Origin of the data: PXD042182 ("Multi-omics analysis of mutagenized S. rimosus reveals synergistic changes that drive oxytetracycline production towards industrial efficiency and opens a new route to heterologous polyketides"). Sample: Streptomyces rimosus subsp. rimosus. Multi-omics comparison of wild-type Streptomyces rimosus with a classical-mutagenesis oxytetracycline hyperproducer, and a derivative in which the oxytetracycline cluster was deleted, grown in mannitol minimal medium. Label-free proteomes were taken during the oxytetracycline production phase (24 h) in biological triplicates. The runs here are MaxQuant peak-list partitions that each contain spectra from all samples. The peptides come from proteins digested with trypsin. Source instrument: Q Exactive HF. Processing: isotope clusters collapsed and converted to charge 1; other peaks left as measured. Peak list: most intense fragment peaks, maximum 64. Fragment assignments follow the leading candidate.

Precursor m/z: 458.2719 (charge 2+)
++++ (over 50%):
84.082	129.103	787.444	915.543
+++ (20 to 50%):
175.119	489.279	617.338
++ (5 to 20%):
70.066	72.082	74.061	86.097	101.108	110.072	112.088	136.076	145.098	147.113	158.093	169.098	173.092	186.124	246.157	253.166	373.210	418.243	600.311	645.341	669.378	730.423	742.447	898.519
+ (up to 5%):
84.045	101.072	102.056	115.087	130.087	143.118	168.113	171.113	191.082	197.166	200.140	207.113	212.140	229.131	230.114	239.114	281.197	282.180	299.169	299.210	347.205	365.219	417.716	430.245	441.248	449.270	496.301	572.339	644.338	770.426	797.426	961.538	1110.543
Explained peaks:
y1 +R 175.119
y2 +A 246.157
y3 +T 347.205
y4 +A 418.243
y5 +A 489.279
y6 +Q 617.338
y7 +L 730.423
y8 +G 787.444
b2 +KG 186.124
b3 +L 299.210
y1-NH3 158.093
y2-NH3 229.131
y6-NH3 600.311
b2-H2O 168.113
b2-NH3 169.098
b3-H2O 281.197
b3-NH3 282.180
a1 101.108
prec-H2O++ 449.270
prec 915.543
imm. T 74.061
imm. Q-NH3 84.045
imm. K-NH3 84.082
imm. L/I 86.097
imm. Q 101.072
imm. R-NH3 112.088
Likeliest peptide: KGLQAATAR
Estimated confidence: 0.99
Next best: none
Molecular formula: C38H70N14O12 | Precursor error: -0.6 ppm | From protein: DNA gyrase subunit B (gyrBR2, A0ABY3Z3I6) | Protein positions: 419-427 | Precursor neutral mass: 914.529 Da